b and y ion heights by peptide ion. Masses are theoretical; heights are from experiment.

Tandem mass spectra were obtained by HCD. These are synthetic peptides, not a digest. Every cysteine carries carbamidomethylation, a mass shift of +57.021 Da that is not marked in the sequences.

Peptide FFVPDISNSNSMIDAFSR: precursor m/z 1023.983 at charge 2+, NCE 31
175.119  9 y1; 262.151  7 y2; 295.144  100 b2; 394.213  5 b3; 409.219  10 y3; 480.257  52 y4; 595.283  24 y5; 708.367  17 y6; 827.380  31 y15(2+); 839.408  15 y7;
926.440  24 y8; 1040.483  20 y9; 1127.515  29 y10; 1241.558  25 y11; 1328.590  62 y12; 1441.674  18 y13; 1556.701  12 y14; 1653.754  71 y15

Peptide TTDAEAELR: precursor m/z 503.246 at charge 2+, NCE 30
203.103  38 b2; 288.203  17 y2; 318.130  14 b3; 389.167  5 b4; 417.246  8 y3; 452.722  3 y8(2+); 488.283  32 y4; 518.209  1 b5; 617.325  31 y5; 688.362  38 y6;
803.389  100 y7; 904.437  8 y8

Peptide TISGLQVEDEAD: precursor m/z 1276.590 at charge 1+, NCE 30
205.082  12 y2; 215.139  46 b2; 302.171  23 b3; 359.193  70 b4; 472.277  74 b5; 578.194  12 y5; 600.335  96 b6; 677.262  19 y6; 699.404  100 b7; 805.321  19 y7;
828.446  12 b8; 943.473  26 b9; 1072.516  12 b10

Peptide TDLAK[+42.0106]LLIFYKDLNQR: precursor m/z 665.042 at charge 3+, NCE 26
217.082  21 b2; 330.166  12 b3; 387.217  3 y6(2+); 401.203  5 b4; 417.220  1 y3; 468.749  3 y7(2+); 530.305  4 y4; 542.283  12 y8(2+); 571.309  4 b5; 598.825  15 y9(2+);
645.331  7 y5; 655.367  22 y10(2+); 684.393  3 b6; 711.909  48 y11(2+); 773.426  5 y6; 796.962  71 y12(2+); 797.477  28 b7; 832.480  100 y13(2+); 889.022  64 y14(2+); 910.561  1 b8;
936.490  5 y7; 946.536  16 y15(2+); 1083.558  9 y8; 1196.642  5 y9; 1309.726  2 y10; 1422.810  1 y11

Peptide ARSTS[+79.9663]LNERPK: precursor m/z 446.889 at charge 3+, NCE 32
147.113  8 y1; 200.637  6 y3(2+); 228.146  7 b2; 244.166  18 y2; 265.158  6 y4(2+); 315.178  4 b3; 322.180  13 y5(2+); 378.722  3 y6(2+); 400.267  26 y3; 416.225  7 b4;
529.309  73 y4; 643.352  100 y5; 756.436  2 y6

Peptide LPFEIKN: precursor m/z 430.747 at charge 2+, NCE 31
133.061  60 y1; 211.144  21 b2; 261.156  75 y2; 358.213  8 b3; 374.205  100 y6(2+); 487.255  63 b4; 503.282  35 y4; 650.351  70 y5; 747.404  38 y6

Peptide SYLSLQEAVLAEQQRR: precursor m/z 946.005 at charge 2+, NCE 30
175.119  75 y1; 251.103  50 b2; 535.807  100 y9(2+); 587.337  50 y4; 764.416  50 y13(2+); 820.958  50 y14(2+)

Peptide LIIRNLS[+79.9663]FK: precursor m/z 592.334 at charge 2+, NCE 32
147.113  100 y1; 227.175  43 b2; 294.181  22 y2; 496.361  8 b4; 610.404  16 b5; 723.488  19 b6

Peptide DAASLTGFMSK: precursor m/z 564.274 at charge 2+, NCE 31
147.113  6 y1; 187.071  100 b2; 234.145  18 y2; 258.108  32 b3; 345.140  13 b4; 365.185  19 y3; 392.207  2 y7(2+); 458.225  2 b5; 512.254  7 y4; 569.275  37 y5;
670.323  78 y6; 783.407  39 y7; 870.439  72 y8; 941.476  41 y9

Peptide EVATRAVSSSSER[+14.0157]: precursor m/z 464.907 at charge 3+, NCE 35
189.135  22 y1; 229.118  3 b2; 318.177  5 y2; 383.190  3 y7(2+); 405.209  18 y3; 492.241  26 y4; 496.760  5 y9(2+); 538.273  3 b11(2+); 547.283  20 y10(2+); 557.304  1 b5;
579.273  23 y5; 582.802  100 y11(2+); 628.341  2 b6; 632.336  8 y12(2+); 666.305  45 y6; 765.374  6 y7; 836.411  9 y8

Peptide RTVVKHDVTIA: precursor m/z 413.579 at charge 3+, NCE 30
203.139  8 y2; 258.156  1 b2; 357.224  8 b3; 361.227  4 b6(2+); 403.255  2 y4; 418.741  31 b7(2+); 456.293  16 b4; 468.275  36 b8(2+); 518.799  100 b9(2+); 575.341  12 b10(2+);
584.388  8 b5; 721.447  3 b6; 836.474  6 b7